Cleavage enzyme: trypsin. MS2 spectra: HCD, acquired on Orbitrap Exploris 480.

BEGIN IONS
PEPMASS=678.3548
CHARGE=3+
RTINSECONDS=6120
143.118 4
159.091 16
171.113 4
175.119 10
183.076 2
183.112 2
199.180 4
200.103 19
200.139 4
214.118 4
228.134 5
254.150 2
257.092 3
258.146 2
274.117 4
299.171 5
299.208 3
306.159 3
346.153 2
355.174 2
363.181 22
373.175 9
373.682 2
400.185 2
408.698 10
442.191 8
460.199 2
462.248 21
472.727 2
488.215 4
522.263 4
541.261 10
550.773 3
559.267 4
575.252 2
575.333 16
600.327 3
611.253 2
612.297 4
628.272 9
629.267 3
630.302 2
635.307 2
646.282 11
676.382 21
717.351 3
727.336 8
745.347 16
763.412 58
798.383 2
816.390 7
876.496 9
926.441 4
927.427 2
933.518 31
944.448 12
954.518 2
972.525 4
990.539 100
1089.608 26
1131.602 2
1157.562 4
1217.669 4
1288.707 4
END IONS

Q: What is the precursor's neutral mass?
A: 2032.043 Da, i.e. (m/z − 1.00728) × 3.

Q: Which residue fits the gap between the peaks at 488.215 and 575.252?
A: The distance between the peaks is 87.037, which fits the residue mass of serine (S), 87.032.

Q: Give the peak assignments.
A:
175.119,y1+ +R
306.159,y2+ +M
363.181,y3+ +G
462.248,y4+ +V
575.333,y5+ +L
676.382,y6+ +T
763.412,y7+ +S
876.496,y8+ +L
933.518,y9+ +G
990.539,y10+ +G
1089.608,y11+ +V
1217.669,y12+ +Q
1288.707,y13+ +A
274.117,b2+ +WS
488.215,b4+ +VD
575.252,b5+ +S
646.282,b6+ +A
745.347,b7+ +V
816.390,b8+ +A
944.448,b9+ +Q
1157.562,b12+ +VGG
346.153,y3-NH3+
972.525,y10-H2O+
600.327,y12-H2O++
355.174,b3-H2O+
628.272,b6-H2O+
727.336,b7-H2O+
798.383,b8-H2O+
926.441,b9-H2O+
927.427,b9-NH3+
717.351,a7+
143.118,internal-AV-CO
171.113,internal-AV
200.103,internal-AQ
200.139,internal-QV-CO
214.118,internal-VGG
228.134,internal-QV
258.146,internal-SAV
299.171,internal-VAQ
373.175,internal-VDSA
159.091,W immonium

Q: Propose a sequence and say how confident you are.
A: WSVDSAVAQVGGLSTLVGMR, confident

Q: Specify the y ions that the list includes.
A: y1, y2, y3, y4, y5, y6, y7, y8, y9, y10, y11, y12 and y13.

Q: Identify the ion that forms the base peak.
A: That peak, m/z 990.539, is y10+: the last 10 residues (GGLSTLVGMR), charge 1+.